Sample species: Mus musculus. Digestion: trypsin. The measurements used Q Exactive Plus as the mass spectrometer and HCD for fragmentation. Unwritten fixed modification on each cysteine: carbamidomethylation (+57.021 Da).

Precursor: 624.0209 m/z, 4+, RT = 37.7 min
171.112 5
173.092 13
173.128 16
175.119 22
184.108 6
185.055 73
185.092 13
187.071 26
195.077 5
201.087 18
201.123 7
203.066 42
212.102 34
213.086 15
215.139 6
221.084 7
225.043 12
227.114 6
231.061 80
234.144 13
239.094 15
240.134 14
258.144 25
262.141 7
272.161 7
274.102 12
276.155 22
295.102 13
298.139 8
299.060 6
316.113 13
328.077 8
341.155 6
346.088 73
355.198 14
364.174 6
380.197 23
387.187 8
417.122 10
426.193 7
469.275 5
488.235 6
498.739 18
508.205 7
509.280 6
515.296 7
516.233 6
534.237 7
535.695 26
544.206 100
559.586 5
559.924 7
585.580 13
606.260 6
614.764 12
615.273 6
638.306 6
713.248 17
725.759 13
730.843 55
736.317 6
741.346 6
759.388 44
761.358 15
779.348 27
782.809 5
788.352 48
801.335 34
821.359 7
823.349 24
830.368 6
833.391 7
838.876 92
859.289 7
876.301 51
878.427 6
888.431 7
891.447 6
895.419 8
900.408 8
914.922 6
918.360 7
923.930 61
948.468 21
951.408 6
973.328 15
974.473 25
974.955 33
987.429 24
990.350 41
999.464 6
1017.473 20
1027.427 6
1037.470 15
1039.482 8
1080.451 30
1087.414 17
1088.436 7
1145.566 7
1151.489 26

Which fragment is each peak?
{"203.066": "a2", "231.061": "b2", "258.144": "y2-H2O", "272.161": "int. TGL", "274.102": "int. TDG", "276.155": "y2", "316.113": "int. DAE", "328.077": "b3-H2O", "346.088": "b3", "355.198": "int. EPK", "380.197": "y6^2+", "387.187": "y3-H2O", "417.122": "b4", "516.233": "y4-H2O", "534.237": "y4", "559.586": "y14^3+", "559.924": "y14^3+ isotope", "730.843": "y12^2+", "759.388": "y6", "779.348": "y13-H2O^2+", "788.352": "y13^2+", "830.368": "y14-NH3^2+", "838.876": "y14^2+", "888.431": "y7", "895.419": "y15^2+", "914.922": "y16-H2O^2+", "918.360": "b9", "923.930": "y16^2+", "999.464": "y8-H2O", "1017.473": "y8", "1145.566": "y9"}

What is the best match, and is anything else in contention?
DDDAETGLTDGEEKEEPKEEEK
Match confidence: 99%